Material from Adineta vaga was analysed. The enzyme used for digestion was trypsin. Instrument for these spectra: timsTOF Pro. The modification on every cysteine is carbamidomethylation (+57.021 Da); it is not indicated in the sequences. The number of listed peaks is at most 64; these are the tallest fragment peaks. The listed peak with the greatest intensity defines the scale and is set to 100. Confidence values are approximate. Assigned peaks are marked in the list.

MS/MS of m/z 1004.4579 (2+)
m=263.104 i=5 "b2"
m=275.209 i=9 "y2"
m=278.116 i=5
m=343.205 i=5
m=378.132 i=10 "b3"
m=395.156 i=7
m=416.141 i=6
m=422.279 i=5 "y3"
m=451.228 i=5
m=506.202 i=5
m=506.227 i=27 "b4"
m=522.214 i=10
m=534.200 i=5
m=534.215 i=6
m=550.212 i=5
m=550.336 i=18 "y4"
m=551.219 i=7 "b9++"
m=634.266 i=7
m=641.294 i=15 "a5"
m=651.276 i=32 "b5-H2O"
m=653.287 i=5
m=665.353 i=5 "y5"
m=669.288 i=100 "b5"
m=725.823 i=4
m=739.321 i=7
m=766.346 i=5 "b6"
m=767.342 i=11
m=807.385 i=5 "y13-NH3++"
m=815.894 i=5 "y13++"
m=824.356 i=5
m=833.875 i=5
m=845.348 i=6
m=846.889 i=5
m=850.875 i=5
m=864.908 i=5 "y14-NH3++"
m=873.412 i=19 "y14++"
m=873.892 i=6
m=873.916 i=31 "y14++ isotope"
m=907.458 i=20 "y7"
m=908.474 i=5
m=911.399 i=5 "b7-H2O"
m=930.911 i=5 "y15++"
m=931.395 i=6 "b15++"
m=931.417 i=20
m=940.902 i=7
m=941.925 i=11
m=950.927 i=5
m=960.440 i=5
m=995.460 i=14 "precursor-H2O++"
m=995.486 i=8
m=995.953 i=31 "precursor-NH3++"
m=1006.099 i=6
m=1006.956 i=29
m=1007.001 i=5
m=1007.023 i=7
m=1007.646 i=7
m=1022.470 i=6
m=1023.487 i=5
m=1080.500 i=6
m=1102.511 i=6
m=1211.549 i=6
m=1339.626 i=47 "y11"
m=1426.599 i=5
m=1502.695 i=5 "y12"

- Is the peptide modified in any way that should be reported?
  No modifications to list.

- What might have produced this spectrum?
  FDDKYPYGDNQDQFKK (prob. 99%)

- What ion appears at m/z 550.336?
  The peak at m/z 550.336 is the ion y4, which here means the last 4 residues (QFKK), charge 1+.

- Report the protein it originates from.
  Endoplasmic reticulum resident protein 29 (IZO911_LOCUS27948, A0A818IJL2, Adineta steineri), residues 48 to 63; number of other genes with the same peptide: 3.

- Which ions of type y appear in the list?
  y2, y3, y4, y5, y7, y11, y12, y13, y14 and y15.